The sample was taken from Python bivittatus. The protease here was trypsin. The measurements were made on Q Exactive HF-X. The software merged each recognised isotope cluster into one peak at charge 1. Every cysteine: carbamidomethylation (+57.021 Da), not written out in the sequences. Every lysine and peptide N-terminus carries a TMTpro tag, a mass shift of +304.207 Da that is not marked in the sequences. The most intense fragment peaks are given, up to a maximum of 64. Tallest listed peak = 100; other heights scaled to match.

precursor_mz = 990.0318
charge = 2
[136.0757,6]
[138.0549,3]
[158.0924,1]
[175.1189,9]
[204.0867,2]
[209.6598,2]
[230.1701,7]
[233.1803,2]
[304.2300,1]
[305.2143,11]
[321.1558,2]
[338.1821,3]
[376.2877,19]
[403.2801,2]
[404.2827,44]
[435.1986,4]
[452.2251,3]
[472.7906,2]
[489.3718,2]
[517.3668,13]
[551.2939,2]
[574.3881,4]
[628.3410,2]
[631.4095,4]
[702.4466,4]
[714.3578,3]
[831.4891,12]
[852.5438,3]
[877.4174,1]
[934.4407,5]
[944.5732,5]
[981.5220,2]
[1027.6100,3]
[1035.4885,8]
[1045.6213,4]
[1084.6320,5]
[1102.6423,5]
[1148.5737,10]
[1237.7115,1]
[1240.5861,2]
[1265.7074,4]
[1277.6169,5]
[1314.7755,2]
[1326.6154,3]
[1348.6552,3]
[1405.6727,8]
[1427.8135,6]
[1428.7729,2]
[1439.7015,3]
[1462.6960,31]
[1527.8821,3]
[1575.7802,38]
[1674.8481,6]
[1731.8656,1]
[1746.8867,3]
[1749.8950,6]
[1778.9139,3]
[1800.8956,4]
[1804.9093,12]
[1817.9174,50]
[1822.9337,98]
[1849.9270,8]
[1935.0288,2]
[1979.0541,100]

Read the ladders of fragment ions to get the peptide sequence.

The neutral mass calculated from the precursor m/z 990.0318 and charge 2+ is 1978.049 Da.

y ions, from the C-terminus, starting at water plus a proton (19.018):
y1 175.1189: +156.1011 = R
y2 338.1821: +163.0632 = Y
y3 452.2251: +114.0430 = N
y4 551.2939: +99.0688 = V
y5 714.3578: +163.0639 = Y
y6 877.4174: +163.0596 = Y
y7 934.4407: +57.0233 = G
y8 1035.4885: +101.0478 = T
y9 1148.5737: +113.0852 = L/I
y10 1277.6169: +129.0432 = E
y11 1348.6552: +71.0383 = A
y12 1405.6727: +57.0175 = G
y13 1462.6960: +57.0233 = G
y14 1575.7802: +113.0842 = L/I
The gap from the last y ion to the whole peptide (MH+) is 403.28, which corresponds to V with the terminal +304.21

b series, read from the N-terminus, starting from a proton (1.007):
b1 404.2827: +403.2754 = V with the terminal +304.21
b2 517.3668: +113.0841 = L/I
b3 574.3881: +57.0213 = G
b4 631.4095: +57.0214 = G
b5 702.4466: +71.0371 = A
b6 831.4891: +129.0425 = E
b7 944.5732: +113.0841 = L/I
b8 1045.6213: +101.0481 = T
b9 1102.6423: +57.0210 = G
b10 1265.7074: +163.0651 = Y
b11 1428.7729: +163.0655 = Y

Peptide match VIGGAEITGYYVNYR; calc. mass 1978.048 Da. The masses do not tell L from I, so that choice is not read from the ladders.

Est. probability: 99%
Fragment annotation: 136.0757 [immonium Y] | 158.0924 [y1-NH3] | 175.1189 [y1] | 305.2143 [intact tag] | 321.1558 [y2-NH3] | 338.1821 [y2] | 376.2877 [a1] | 404.2827 [b1] | 435.1986 [y3-NH3] | 452.2251 [y3] | 489.3718 [a2] | 517.3668 [b2] | 551.2939 [y4] | 574.3881 [b3] | 631.4095 [b4] | 702.4466 [b5] | 714.3578 [y5] | 831.4891 [b6] | 877.4174 [y6] | 934.4407 [y7] | 944.5732 [b7] | 981.5220 [precursor-NH3++] | 1027.6100 [b8-H2O] | 1035.4885 [y8] | 1045.6213 [b8] | 1084.6320 [b9-H2O] | 1102.6423 [b9] | 1148.5737 [y9] | 1237.7115 [a10] | 1265.7074 [b10] | 1277.6169 [y10] | 1348.6552 [y11] | 1405.6727 [y12] | 1428.7729 [b11] | 1462.6960 [y13] | 1575.7802 [y14] | 1979.0541 [precursor]